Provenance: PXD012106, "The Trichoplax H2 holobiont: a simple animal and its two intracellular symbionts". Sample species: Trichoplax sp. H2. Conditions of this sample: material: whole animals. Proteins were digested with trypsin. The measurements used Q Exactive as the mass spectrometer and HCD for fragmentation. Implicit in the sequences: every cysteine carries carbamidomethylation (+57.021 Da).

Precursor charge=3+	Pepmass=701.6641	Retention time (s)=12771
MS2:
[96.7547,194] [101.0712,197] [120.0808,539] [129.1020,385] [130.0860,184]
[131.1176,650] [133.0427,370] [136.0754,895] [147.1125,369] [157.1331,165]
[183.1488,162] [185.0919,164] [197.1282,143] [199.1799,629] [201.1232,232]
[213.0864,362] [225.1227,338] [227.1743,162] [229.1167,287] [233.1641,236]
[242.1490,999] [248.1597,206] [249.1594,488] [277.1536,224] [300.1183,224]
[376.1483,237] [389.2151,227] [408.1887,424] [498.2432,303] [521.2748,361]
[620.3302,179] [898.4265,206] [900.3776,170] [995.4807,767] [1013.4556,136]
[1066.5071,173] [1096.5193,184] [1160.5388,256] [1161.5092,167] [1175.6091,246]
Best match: YINSGQTCIAPDYVLCTK (strong)
Mods: only the fixed ones
Elemental formula: C91H143N23O30S2
Intensity explained: 46%
Bond coverage: 9 of 17
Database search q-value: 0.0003
Protein match: Aldehyde dehydrogenase (TRIADDRAFT_59449, B3S5R6)
Protein positions: 269-286
Residues whose order the peaks leave open: Y1-I2, N3-I9, D12-Y13
Annotated peaks:
136.0754	imm Y
995.4807	y8
249.1594	a2
408.1887	y3
129.1020	y1-H2O
133.0427	imm C(cam)
147.1125	y1
521.2748	y4
498.2432	y8++
376.1483	internal PDY
277.1536	b2
248.1597	y2
898.4265	y7
101.0712	imm Q
130.0860	y1-NH3
620.3302	y5
1066.5071	y9